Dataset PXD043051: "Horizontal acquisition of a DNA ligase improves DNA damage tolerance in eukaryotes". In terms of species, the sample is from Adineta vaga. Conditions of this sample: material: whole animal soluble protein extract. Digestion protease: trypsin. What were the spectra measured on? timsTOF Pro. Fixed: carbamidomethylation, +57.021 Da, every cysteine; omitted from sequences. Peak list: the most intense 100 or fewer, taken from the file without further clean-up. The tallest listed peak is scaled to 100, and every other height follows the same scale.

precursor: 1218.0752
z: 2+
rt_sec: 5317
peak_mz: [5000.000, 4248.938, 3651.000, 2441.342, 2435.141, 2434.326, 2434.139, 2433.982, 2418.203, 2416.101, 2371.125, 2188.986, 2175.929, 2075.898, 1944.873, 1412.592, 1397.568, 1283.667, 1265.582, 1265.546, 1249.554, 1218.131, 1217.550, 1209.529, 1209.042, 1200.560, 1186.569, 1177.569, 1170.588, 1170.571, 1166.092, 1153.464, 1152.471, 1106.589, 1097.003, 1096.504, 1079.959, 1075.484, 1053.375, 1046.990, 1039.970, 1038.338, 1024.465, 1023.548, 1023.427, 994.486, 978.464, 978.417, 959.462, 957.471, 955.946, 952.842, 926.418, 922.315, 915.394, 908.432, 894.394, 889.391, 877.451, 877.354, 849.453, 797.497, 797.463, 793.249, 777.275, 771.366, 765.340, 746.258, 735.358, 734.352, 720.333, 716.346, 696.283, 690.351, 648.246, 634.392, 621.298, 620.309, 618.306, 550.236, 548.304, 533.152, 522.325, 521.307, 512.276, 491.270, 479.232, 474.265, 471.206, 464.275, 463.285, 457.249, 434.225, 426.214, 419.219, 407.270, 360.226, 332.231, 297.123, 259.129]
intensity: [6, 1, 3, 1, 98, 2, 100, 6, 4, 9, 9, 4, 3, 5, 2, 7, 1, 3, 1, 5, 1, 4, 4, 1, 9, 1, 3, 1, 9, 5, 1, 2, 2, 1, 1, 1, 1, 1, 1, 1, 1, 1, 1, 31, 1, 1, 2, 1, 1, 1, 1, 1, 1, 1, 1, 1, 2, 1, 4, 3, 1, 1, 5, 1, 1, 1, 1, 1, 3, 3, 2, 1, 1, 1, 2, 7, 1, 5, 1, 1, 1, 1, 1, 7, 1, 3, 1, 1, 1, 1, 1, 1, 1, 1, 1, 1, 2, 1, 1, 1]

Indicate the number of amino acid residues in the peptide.
19 residues.

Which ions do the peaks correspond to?
332.231 a3
360.226 b3
407.270 y3
491.270 b4
521.307 y4
620.309 b5
634.392 y5
716.346 b6-H2O
734.352 b6
797.463 y6
877.354 b7-NH3
894.394 b7
908.432 y14++
1023.427 b8
1023.548 y8
1106.589 y9-CH4SO
1152.471 b9
1170.588 y9
1265.546 b10
1283.667 y10
1412.592 b11
1944.873 y15
2075.898 y16
2175.929 b17
2188.986 y17
2435.141 parent

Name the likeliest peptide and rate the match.
VFIMENCEELM(ox)PEYLNFIK [0.99]

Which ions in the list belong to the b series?
b3, b4, b5, b6, b7, b8, b9, b10, b11 and b17.

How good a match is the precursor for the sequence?
That is an error of +4.1 ppm, since the calculated m/z is 1218.0702.

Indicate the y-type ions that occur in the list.
y3, y4, y5, y6, y8, y9, y10, y14, y15, y16 and y17.